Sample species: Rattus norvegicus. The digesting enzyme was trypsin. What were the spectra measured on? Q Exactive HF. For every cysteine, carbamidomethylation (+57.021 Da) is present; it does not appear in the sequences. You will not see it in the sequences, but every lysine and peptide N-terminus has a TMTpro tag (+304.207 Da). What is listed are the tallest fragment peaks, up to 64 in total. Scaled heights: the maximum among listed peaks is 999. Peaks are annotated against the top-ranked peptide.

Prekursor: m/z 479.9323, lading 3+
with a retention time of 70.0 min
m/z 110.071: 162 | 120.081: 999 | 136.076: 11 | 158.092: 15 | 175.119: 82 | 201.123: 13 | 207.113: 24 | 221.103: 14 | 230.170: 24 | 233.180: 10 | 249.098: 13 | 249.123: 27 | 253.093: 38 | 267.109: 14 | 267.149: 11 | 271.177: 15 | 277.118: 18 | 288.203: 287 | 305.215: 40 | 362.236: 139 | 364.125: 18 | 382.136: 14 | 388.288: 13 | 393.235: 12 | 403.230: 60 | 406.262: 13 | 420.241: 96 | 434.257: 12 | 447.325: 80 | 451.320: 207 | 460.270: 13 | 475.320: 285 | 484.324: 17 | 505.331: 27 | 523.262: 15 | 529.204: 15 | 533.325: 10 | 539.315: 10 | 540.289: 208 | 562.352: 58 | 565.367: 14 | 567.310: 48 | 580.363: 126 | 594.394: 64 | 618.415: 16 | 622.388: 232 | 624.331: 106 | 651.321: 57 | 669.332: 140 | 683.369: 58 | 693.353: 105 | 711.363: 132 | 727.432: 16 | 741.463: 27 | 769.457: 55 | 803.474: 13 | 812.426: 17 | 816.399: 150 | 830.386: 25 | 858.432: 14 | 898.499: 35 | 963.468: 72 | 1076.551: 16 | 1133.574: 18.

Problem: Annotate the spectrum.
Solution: {"y1": 175.119, "y2": 288.203, "y3": 403.230, "y4": 540.289, "y5": 669.332, "y6": 816.399, "y7": 963.468, "y8": 1076.551, "b1": 362.236, "b2": 475.320, "b3": 622.388, "b4": 769.457, "b5": 898.499, "y1-NH3": 158.092, "y2-NH3": 271.177, "y4-NH3": 523.262, "y5-H2O": 651.321, "a2": 447.325, "a3": 594.394, "a4": 741.463, "EH-H2O internal": 249.098, "FE-CO internal": 249.123, "HD internal": 253.093, "EH internal": 267.109, "FE internal": 277.118, "EHD-H2O internal": 364.125, "EHD internal": 382.136, "FEHD internal": 529.204, "H immonium": 110.071, "F immonium": 120.081, "intact tag": 305.215}

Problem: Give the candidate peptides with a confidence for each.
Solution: GLFFEHDLR
Confidence: 99%